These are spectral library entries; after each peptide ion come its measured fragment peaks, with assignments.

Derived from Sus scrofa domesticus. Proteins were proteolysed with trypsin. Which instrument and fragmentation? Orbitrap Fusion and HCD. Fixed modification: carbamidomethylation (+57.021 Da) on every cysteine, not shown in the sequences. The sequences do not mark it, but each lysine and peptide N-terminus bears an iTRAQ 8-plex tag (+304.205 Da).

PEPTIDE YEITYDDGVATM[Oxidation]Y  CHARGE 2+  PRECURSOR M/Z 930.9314
110.0713,"28"
136.0758,"41" imm. Y
139.0867,"35"
141.0935,"46"
143.1011,"35"
145.0990,"18"
147.1097,"38"
149.1165,"21"
157.0972,"26"
159.1041,"40"
160.0873,"23"
175.1195,"35"
201.1806,"36"
203.1837,"52"
205.1903,"27"
214.0532,"28"
219.1907,"25"
221.1947,"28"
249.0911,"33"
265.1186,"59" y2-CH4SO
304.2249,"20"
305.2068,"56"
329.1161,"46" y2
345.2237,"22"
376.2852,"22"
404.2758,"100"
420.2343,"26"
451.3137,"28"
468.2718,"51" b1
549.2825,"41"
597.3143,"98" b2
710.3962,"69" b3
711.3911,"22"
793.4363,"31" b4-H2O
811.4497,"36" b4
1089.5406,"26" b6
1204.5693,"22" b7
1259.6375,"20"
1261.5869,"61" b8
1457.7407,"77"
Est. probability: 0.99

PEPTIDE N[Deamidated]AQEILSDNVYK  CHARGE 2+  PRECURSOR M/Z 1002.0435
110.0714,"10"
139.0868,"8"
141.0933,"19"
143.1016,"16"
145.0983,"9"
145.1095,"7"
147.1101,"18"
149.1162,"8"
157.0968,"6"
158.0808,"6"
159.1037,"9"
161.1104,"6"
163.1111,"7"
175.1190,"7"
201.1801,"29"
203.1838,"37"
205.1907,"16"
219.1909,"18"
221.1943,"21"
223.2010,"9"
305.2068,"18"
376.2443,"9"
419.2356,"5"
420.2350,"100" b1
451.3135,"36" y1
491.2718,"17" b2
614.3775,"20" y2
619.3334,"10" b3
746.4345,"6"
748.3737,"26" b4
817.4683,"6"
827.4868,"12" y4
861.4598,"23" b5
974.5414,"13" b6
1029.5598,"7" y6
1142.6389,"7" y7
1176.5940,"6" b8
1290.6362,"7" b9
1389.6884,"6" b10
1698.8793,"11"
Est. probability: 0.99

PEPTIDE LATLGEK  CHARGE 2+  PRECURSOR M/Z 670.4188
139.0869,"20"
141.0936,"44"
143.1013,"29"
145.1099,"16"
147.1102,"45"
149.1167,"19"
157.0973,"11"
159.1042,"23"
161.1109,"12"
175.1195,"10"
201.1819,"50"
203.1839,"91"
205.1907,"43"
219.1924,"34"
221.1945,"52"
223.2012,"25"
240.1347,"10"
268.1300,"13"
304.2253,"15"
305.2073,"44"
323.1727,"22"
390.2972,"20" a1
415.1653,"50"
418.2924,"100" b1
451.3138,"64" y1
489.3293,"44" b2
572.3678,"22" b3-H2O
580.3597,"10" y2
590.3780,"28" b3
636.3935,"19"
637.3820,"40" y3
703.4649,"13" b4
750.4644,"17" y4
760.4841,"11" b5
824.4567,"17"
851.5110,"18" y5
889.5302,"17" b6
922.5478,"33" y6
1035.6324,"61"
1193.7273,"11"
Est. probability: 0.99

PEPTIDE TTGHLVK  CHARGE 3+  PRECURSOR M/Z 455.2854
110.0715,"77" imm. H
129.1024,"5"
139.0869,"6"
141.0936,"13"
143.1015,"13"
145.1001,"7"
147.1101,"13"
153.1073,"12"
157.0972,"6"
159.1041,"12"
161.1107,"7"
163.1112,"8"
167.0930,"15"
201.1794,"28"
203.1837,"33"
205.1905,"13"
219.1903,"20"
221.1944,"19"
223.1566,"6"
223.2008,"8"
251.1508,"6"
305.2075,"13" intact tag
337.1982,"56"
351.1955,"33" b4++
388.2433,"12"
406.2544,"13" b1
451.3135,"49" y1
471.2823,"6" y6-NH3++
489.2934,"9" b2-H2O
504.3045,"6"
507.3038,"14" b2
520.2981,"15"
536.3298,"8" a3
546.3142,"36" b3-H2O
550.3821,"34" y2
563.3253,"5"
564.3250,"100" b3
663.4663,"11" y3
673.3889,"14" a4
701.3842,"19" b4
Est. probability: 0.99

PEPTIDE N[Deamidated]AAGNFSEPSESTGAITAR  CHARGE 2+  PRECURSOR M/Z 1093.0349
139.0863,"5"
141.0933,"7"
143.1005,"6"
145.1094,"5"
147.1101,"8"
149.1157,"5"
159.1034,"4"
173.4665,"7"
175.1189,"15" y1
201.1804,"6"
203.1831,"11"
205.1906,"7"
219.1903,"6"
221.1934,"7"
223.2001,"3"
305.2081,"5"
347.2039,"5" y3
419.2330,"4"
420.2345,"100" b1
491.2717,"21" b2
562.3072,"7" b3
588.3413,"4" y6
733.3809,"8" b5
776.4315,"13" y8
880.4393,"3" b6
1071.5337,"4" y11-H2O
1084.0342,"3" precursor-H2O++
1084.5203,"8" precursor-NH3++
1089.5537,"39" y11
1096.5085,"10" b8
1218.5885,"5" y12
1305.6254,"9" y13
1306.6124,"5"
1452.6995,"7" y14
1623.7532,"5" y16
1694.8009,"5" y17
1695.7950,"5" y17 iso1
1765.8365,"21" y18
1880.8835,"15"
1882.8550,"5"
Est. probability: 0.99